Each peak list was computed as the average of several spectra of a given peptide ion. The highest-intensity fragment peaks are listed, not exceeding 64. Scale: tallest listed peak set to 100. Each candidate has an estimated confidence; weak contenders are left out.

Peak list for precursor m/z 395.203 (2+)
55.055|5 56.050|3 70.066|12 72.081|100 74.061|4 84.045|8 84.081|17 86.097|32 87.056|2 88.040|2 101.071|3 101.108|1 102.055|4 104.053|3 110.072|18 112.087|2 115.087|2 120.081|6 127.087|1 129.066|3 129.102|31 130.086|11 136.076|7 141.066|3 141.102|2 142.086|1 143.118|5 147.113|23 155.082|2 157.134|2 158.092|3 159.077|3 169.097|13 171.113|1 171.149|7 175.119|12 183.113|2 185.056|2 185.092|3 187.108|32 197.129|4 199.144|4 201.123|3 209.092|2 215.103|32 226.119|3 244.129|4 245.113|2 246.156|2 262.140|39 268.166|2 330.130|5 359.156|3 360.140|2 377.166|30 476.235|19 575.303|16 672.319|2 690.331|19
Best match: VDVVDDK [99%]
Elemental formula: C33H56N8O14
Matched intensity: 68%
From protein: Cysteine--tRNA ligase (cysS, P21888)
Location: 169-175
Order not fixed by the main ion series: none
Ions assigned: {"72.081": "imm(V)", "262.140": "y2", "215.103": "b2", "187.108": "a2", "129.102": "y1-H2O", "377.166": "y3", "147.113": "y1", "476.235": "y4", "690.331": "y6", "84.081": "imm(K-NH3)", "575.303": "y5", "130.086": "y1-NH3", "171.149": "internal VV-CO", "330.130": "internal VDD", "199.144": "internal VV", "244.129": "y2-H2O", "359.156": "y3-H2O", "245.113": "y2-NH3", "88.040": "imm(D)", "672.319": "y6-H2O", "360.140": "y3-NH3", "101.108": "imm(K)"}

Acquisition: The sample was obtained from Escherichia coli. Frag. method: HCD.